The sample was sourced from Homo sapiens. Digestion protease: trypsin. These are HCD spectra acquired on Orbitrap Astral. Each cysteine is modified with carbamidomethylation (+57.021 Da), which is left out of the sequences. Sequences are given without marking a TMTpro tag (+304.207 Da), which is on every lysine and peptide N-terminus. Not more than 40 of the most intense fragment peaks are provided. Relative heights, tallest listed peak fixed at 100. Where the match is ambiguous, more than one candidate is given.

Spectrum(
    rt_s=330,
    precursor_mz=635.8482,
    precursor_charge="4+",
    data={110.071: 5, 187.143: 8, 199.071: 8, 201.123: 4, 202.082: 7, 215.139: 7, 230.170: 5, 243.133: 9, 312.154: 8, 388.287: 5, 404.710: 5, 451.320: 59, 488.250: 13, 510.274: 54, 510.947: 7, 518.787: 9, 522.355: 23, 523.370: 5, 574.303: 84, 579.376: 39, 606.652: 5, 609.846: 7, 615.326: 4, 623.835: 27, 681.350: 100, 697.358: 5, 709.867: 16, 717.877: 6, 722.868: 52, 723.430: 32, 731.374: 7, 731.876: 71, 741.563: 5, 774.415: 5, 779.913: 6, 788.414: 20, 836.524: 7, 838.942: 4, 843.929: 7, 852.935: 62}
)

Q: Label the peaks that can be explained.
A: {"451.32": "y1", "522.36": "y2", "579.38": "y3", "723.43": "y5", "510.27": "b7++", "574.30": "b8++", "623.84": "b9++", "681.35": "b10++", "731.88": "b11++", "788.41": "b12++", "852.94": "b13++", "615.33": "b9-NH3++", "722.87": "b11-H2O++", "843.93": "b13-H2O++", "187.14": "int TL-CO", "201.12": "int LS", "202.08": "int GSG", "215.14": "int TL", "243.13": "int IE"}

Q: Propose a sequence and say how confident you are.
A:
1) RIEGSGDQVDTLELSGGAK (99%)

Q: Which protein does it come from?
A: Dynamin-3 (DNM3, Q9UQ16), residues 343 to 361.